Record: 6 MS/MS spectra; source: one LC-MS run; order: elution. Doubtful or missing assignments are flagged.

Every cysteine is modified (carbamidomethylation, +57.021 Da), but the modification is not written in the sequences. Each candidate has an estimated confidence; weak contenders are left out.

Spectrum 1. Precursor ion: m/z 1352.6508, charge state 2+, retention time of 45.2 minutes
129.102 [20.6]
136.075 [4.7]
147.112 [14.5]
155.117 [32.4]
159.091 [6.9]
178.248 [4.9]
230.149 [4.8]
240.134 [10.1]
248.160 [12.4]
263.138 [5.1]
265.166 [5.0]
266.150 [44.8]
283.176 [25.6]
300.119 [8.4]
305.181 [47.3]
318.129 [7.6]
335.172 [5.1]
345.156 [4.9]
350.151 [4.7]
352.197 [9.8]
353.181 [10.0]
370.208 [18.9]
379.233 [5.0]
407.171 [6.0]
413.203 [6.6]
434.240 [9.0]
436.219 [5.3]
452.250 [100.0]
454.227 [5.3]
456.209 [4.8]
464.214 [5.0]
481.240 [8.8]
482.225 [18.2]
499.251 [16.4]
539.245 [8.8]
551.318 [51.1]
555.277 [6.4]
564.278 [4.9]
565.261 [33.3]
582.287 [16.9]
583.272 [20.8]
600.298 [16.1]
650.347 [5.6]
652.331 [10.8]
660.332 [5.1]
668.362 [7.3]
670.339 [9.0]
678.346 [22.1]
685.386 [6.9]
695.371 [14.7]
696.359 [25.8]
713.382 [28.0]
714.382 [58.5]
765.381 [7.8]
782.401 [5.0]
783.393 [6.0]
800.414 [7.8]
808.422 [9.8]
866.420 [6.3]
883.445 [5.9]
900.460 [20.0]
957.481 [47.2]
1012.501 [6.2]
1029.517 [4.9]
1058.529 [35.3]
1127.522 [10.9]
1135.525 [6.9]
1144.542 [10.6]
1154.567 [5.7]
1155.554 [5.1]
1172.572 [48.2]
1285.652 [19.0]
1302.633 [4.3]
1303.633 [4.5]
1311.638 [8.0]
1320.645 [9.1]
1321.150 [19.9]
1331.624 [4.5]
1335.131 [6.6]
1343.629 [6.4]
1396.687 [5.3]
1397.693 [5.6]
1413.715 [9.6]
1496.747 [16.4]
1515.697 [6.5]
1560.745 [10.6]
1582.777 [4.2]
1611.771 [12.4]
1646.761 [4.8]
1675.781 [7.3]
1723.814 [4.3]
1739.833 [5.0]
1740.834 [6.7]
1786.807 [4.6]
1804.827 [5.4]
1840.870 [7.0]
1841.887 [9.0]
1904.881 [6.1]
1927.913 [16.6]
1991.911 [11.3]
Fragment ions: 129.10 y1-H2O+, 136.08 imm Y, 147.11 y1+, 159.09 imm W, 230.15 y2-H2O+, 248.16 y2+, 263.14 int YV, 265.17 b2-H2O+, 266.15 b2-NH3+, 283.18 b2+, 300.12 int SET-H2O, 305.18 y3+, 318.13 int SET, 345.16 int TGW, 350.15 int WY, 352.20 b3-H2O+, 353.18 b3-NH3+, 370.21 b3+, 407.17 int GWY, 434.24 y4-H2O+, 452.25 y4+, 481.24 b4-H2O+, 482.23 b4-NH3+, 499.25 b4+, 551.32 y5+, 582.29 b5-H2O+, 583.27 b5-NH3+, 600.30 b5+, 685.39 a6+, 695.37 b6-H2O+, 696.36 b6-NH3+, 713.38 b6+, 714.38 y6+, 782.40 b7-H2O+, 783.39 b7-NH3+, 800.41 b7+, 883.45 b8-H2O+, 900.46 y7+, 957.48 y8+, 1012.50 b9-NH3+, 1029.52 b9+, 1058.53 y9+, 1127.52 b10-NH3+, 1144.54 b10+, 1154.57 y10-H2O+, 1155.55 y10-NH3+, 1172.57 y10+, 1285.65 y11+, 1320.65 parent-CH4SO++, 1321.15 parent-CH4SO++ isotope, 1396.69 y12-NH3+, 1397.69 y12-NH3+ isotope, 1413.72 y12+, 1496.75 y13-CH4SO+, 1515.70 b13-NH3+, 1560.75 y13+, 1582.78 b14-CH4SO+, 1611.77 y14-CH4SO+, 1646.76 b14+, 1675.78 y14+, 1739.83 y15-CH4SO+, 1740.83 b16-CH4SO+, 1804.83 b16+, 1904.88 y16+, 1927.91 y17-CH4SO+, 1991.91 y17+
Best hit: (+26.02)-QKSETISTQDM(+15.99)QLNTGWYVFGTK (confidence 35%)
Neutral mass: 2703.287 Da

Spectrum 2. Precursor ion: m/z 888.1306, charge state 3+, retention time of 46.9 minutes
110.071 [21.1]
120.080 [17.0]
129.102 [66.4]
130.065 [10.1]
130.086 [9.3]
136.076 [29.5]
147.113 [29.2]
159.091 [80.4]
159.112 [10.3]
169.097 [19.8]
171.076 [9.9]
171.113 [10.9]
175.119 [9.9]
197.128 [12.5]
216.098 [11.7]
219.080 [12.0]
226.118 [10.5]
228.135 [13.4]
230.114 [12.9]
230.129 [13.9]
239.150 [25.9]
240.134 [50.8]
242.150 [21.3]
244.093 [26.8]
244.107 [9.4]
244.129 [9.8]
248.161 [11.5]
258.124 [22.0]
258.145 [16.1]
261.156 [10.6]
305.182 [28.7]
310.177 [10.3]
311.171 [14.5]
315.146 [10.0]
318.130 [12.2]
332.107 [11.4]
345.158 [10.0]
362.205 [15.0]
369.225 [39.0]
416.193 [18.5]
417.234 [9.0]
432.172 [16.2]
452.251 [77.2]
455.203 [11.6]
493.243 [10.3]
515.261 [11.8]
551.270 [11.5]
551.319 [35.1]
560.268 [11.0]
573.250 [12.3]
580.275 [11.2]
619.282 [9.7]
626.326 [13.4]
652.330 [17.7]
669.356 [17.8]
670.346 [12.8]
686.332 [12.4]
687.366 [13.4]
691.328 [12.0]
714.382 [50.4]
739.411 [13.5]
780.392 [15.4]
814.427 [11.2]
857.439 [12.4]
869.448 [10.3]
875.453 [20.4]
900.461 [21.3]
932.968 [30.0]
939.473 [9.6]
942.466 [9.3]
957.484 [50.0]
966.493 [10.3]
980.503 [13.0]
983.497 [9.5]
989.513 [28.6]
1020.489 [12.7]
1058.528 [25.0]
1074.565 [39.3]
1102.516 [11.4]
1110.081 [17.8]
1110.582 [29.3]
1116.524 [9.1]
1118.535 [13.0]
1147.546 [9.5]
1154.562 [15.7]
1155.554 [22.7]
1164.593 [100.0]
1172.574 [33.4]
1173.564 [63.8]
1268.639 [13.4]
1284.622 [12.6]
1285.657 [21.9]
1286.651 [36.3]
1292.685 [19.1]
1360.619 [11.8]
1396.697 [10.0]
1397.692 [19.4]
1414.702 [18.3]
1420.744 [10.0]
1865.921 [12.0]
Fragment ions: 129.10 y1-H2O+, 130.09 y1-NH3+, 147.11 y1+, 159.09 imm W, 159.11 a2+, 169.10 b2-H2O+, 240.13 b3-H2O+, 242.15 int AGI, 244.13 y2-NH3+, 258.15 b3+, 261.16 y2+, 315.15 int WAG, 332.11 int N(+0.98)SE, 345.16 int SAW, 362.21 y3+, 416.19 int SAWA, 493.24 y4+, 515.26 b5+, 580.28 y5+, 780.39 y7+, 875.45 y16++, 932.97 y17++, 966.49 y9+, 980.50 y18-H2O++, 989.51 y18++, 1074.57 y20++, 1110.08 y21++, 1110.58 y21++ isotope, 1164.59 y11+, 1292.69 y12+, 1420.74 y13+
Best hit: VSAWAGIIN(+0.98)SELQKPTSVSLSMTNK (confidence 98%)
Modifications: deamidation on N9
Bond coverage: 16 of 24
Neutral mass: 2661.370 Da

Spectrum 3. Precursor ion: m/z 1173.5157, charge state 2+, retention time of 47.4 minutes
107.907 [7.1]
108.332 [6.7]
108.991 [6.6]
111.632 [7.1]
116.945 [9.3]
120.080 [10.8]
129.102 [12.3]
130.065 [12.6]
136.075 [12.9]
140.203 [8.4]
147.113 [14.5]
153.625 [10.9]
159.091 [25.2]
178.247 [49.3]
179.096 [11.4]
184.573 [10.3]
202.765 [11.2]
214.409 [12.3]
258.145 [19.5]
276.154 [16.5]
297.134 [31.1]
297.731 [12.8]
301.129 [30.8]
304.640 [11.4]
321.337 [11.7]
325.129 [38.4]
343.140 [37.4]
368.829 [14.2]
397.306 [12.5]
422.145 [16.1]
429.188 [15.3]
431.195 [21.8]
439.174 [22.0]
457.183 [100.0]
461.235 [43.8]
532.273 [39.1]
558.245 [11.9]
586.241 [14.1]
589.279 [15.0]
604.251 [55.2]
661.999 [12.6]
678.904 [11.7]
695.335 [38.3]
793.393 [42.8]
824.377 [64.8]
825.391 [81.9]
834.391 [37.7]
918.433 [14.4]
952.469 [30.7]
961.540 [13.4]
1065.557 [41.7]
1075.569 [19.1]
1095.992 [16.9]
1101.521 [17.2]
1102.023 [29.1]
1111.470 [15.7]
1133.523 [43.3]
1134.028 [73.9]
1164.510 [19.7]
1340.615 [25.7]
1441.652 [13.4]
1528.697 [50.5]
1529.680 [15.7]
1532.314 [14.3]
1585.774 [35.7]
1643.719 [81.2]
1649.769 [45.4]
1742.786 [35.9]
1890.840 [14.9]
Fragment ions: 120.08 imm F, 129.10 y1-H2O+, 136.08 imm Y, 147.11 y1+, 159.09 imm W, 258.15 y2-H2O+, 276.15 y2+, 301.13 int WN, 325.13 b2-H2O+, 343.14 b2+, 429.19 a3+, 439.17 b3-H2O+, 457.18 b3+, 461.24 y4+, 532.27 y5+, 586.24 b4-H2O+, 604.25 b4+, 695.34 y6+, 824.38 y7+, 952.47 y8+, 1065.56 y9+, 1164.51 parent-H2O++, 1340.62 y11+, 1441.65 y12+, 1528.70 y13+, 1643.72 y14+, 1742.79 y15+
Best hit: (+42.01)-NWNFVDSTCDLKEYAGQEK (confidence 85%)
Modifications: acetylation on the N-terminus
Bond coverage: 15 of 18
Neutral mass: 2345.017 Da

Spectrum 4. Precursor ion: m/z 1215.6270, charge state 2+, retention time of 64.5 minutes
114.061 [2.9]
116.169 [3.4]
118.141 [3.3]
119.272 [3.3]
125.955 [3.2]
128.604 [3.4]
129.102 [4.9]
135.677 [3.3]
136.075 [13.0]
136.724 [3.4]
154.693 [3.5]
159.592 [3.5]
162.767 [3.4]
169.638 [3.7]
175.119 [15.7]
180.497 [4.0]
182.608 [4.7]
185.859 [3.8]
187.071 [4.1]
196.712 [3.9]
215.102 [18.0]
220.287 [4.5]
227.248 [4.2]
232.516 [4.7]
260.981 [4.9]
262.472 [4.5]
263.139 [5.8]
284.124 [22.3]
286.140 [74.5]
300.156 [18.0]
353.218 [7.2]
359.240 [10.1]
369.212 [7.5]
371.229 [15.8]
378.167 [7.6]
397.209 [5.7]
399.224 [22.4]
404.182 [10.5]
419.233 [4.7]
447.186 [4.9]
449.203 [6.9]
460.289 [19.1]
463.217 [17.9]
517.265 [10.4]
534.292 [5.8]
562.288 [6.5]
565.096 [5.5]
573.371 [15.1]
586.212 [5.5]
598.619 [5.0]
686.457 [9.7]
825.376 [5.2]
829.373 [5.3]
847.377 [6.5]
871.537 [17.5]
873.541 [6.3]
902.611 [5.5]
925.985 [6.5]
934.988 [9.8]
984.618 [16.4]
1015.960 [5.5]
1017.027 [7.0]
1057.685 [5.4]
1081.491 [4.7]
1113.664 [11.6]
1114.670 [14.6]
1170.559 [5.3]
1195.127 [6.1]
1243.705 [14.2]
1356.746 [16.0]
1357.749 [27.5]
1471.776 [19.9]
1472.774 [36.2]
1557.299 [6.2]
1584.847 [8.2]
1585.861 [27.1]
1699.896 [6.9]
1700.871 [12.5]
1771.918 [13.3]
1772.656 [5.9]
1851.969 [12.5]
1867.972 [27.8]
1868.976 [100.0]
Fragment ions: 136.08 imm Y, 175.12 y1+, 187.07 int DA, 215.10 b2+, 284.12 int PAD, 286.14 b3+, 300.16 int DAL, 359.24 y3+, 371.23 a4+, 397.21 int PADI, 399.22 b4+, 447.19 int YPAD, 460.29 y4+, 463.22 int DALY, 534.29 a5+, 562.29 b5+, 573.37 y5+, 686.46 y6+, 871.54 y8+, 925.99 y17-H2O++, 934.99 y17++, 984.62 y9+, 1113.66 y10+, 1114.67 y10+ isotope, 1357.75 y12+, 1472.77 y13+, 1585.86 y14+, 1700.87 y15+, 1771.92 y16+, 1868.98 y17+
Best hit: VDALYPADIDN(+0.98)EELNALLTAIR (confidence 55%)
Neutral mass: 2429.239 Da

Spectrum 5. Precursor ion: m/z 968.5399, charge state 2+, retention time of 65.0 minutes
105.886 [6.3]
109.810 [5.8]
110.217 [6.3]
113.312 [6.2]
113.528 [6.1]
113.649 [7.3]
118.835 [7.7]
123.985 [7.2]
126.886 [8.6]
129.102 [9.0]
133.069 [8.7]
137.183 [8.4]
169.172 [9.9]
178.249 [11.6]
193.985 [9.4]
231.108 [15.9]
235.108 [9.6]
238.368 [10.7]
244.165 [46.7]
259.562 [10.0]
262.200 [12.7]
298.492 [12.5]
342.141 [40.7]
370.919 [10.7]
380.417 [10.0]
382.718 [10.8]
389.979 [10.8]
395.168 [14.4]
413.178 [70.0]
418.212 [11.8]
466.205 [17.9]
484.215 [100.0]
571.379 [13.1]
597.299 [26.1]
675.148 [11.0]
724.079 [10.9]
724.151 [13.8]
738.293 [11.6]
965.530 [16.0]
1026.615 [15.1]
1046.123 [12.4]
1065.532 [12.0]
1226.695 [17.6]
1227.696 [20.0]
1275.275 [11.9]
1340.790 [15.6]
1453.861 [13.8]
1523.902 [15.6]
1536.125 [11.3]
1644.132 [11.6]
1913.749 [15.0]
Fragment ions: 129.10 y1-H2O+, 244.17 y2+, 342.14 b3+, 395.17 b4-H2O+, 413.18 b4+, 466.21 b5-H2O+, 484.22 b5+, 571.38 y5+, 597.30 b6+, 1026.62 y10+, 1226.70 y12+, 1227.70 y12+ isotope, 1523.90 y15+
Best hit: (+42.01)-NGQAALIEAGEVAVTIIPK (confidence 40%)
Neutral mass: 1935.065 Da

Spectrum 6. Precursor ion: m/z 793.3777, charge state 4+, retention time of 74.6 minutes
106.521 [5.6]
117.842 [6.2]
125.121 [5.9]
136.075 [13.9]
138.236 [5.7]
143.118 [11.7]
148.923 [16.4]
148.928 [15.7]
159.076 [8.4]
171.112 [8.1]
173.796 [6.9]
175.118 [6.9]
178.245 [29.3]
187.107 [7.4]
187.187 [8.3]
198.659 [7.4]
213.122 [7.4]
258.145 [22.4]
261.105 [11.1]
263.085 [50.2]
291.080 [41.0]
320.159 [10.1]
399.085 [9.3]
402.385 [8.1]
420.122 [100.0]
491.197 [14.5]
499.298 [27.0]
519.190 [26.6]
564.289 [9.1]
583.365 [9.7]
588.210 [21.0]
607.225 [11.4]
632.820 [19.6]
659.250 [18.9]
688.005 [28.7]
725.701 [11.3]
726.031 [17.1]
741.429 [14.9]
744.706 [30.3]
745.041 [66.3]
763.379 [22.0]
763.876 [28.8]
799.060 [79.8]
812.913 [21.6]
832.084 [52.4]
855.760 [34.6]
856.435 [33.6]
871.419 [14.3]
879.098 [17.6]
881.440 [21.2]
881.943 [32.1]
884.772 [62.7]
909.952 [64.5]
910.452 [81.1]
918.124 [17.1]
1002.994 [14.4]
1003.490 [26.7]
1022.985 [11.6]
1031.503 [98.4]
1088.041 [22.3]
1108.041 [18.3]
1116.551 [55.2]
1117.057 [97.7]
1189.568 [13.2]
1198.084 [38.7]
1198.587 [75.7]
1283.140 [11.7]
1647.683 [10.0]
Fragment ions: no ion series assigned
Best hit: unknown
Neutral mass: 3169.482 Da

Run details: In terms of species, the sample is from Prevotella intermedia ATCC 25611 = DSM 20706. Recorded for this sample: strain: ATCC 25611. Protein digestion was performed with trypsin. Instrument: Orbitrap Fusion Lumos.